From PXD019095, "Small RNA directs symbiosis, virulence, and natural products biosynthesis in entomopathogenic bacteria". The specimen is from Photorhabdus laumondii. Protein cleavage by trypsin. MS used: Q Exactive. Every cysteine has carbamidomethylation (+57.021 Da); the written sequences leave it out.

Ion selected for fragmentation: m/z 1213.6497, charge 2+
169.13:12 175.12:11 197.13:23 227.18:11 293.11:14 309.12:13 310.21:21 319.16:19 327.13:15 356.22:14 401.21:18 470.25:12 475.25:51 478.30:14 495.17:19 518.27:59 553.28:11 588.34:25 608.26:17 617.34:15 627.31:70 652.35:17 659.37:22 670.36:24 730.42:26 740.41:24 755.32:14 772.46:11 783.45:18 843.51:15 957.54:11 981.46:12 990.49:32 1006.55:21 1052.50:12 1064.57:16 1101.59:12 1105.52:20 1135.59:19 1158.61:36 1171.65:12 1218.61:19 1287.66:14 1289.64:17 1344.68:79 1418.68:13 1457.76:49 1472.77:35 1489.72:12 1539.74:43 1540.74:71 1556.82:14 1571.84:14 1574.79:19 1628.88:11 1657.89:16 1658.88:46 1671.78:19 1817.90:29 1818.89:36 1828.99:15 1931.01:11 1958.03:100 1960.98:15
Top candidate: LSVPVICTVIGEGGSGGALAIGVGDK 0.99
Chemical formula: C105H180N28O35S | Monoisotopic mass: 2425.2887 Da | Intensity explained: 33% | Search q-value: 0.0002 | Protein match: Acetyl-coenzyme A carboxylase carboxyl transferase subunit alpha (accA, Q7N8N1) | Organism: Photorhabdus laumondii | Order not fixed by the main ion series: L1-V5, G14-S15, G16-A18, G22-V23, G24-K26
Peak labels: {"y3+": 319.16, "y5+": 475.25, "y6+": 588.34, "y7+": 659.37, "y8+": 772.46, "y11+": 957.54, "y13+": 1101.59, "y14+": 1158.61, "y15+": 1287.66, "y16+": 1344.68, "y17+": 1457.76, "y18+": 1556.82, "y19+": 1657.89, "y20+": 1817.90, "y21+": 1931.01, "b5-H2O+": 478.30, "int. PVI": 310.21, "int. PVIC": 470.25, "int. PVICTV": 670.36, "y20+ M+1": 1818.89}
Further peaks fit a co-eluting peptide: SDYELFMPYNLAGDTEMTLSK (2+), giving b4+ 495.17, b5+ 608.26, b6+ 755.32, y9+ 981.46, y10+ 1052.50, y14+ 1539.74